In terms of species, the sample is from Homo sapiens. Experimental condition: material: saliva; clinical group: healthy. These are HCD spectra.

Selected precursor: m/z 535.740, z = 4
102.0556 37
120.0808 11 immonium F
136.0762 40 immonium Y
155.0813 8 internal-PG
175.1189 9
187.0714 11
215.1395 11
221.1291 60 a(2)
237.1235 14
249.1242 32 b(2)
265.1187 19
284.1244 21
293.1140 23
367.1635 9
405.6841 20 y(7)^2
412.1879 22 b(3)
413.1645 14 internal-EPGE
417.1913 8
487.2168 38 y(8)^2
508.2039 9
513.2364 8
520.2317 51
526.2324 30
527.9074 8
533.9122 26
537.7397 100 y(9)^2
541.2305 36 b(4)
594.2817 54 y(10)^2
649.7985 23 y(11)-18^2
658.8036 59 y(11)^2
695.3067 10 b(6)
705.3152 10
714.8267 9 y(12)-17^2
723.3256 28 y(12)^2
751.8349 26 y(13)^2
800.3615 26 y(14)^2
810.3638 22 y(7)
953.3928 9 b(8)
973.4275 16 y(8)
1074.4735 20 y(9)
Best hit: TFYEPGEEITYSC(+57.02)KPGYV
Probability: 0.90
Mods: carbamidomethylation on C13
Molecular formula: C98H138N20O32S
Calculated mass: 2138.9507 Da
Explained intensity: 69%